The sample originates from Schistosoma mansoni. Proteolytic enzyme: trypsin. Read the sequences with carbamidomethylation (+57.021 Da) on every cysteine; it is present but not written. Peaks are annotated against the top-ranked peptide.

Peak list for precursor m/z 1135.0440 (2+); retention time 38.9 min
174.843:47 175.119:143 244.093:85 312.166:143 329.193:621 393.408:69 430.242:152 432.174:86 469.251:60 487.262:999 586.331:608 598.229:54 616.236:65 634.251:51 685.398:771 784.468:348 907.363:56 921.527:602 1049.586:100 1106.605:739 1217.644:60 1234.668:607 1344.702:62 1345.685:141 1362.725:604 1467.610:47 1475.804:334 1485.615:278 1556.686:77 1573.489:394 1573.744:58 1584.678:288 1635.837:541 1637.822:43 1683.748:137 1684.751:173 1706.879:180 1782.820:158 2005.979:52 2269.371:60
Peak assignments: 175.119 is y1, 329.193 is y3, 430.242 is y4, 487.262 is y5, 586.331 is y6, 685.398 is y7, 784.468 is y8, 921.527 is y9, 1049.586 is y10, 1106.605 is y11, 1234.668 is y12, 1362.725 is y13, 1475.804 is y14, 1635.837 is y15, 1706.879 is y16, 432.174 is b4, 634.251 is b6, 907.363 is b8, 1485.615 is b13, 1584.678 is b14, 1683.748 is b15, 1782.820 is b16, 312.166 is y3-NH3, 469.251 is y5-H2O, 1217.644 is y12-NH3, 1344.702 is y13-H2O, 1345.685 is y13-NH3, 616.236 is b6-H2O, 1467.610 is b13-H2O, 1556.686 is a14, 244.093 is internal QD, 1684.751 is b15 isotope
Proposed peptides: {"TSQDMACLQQGQHVVVGTPGR": 0.99}
Modified residues: only the fixed ones; Formula: C92H153N31O32S2; Precursor mass error: -0.2 ppm; Intensity explained: 92%; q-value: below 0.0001; Protein: RNA helicase (G4LXB6); Position in protein: 127-147; Taxon: Schistosoma mansoni; Precursor neutral mass: 2268.073 Da; Order not shown by the fragments: T1-D4, P19-G20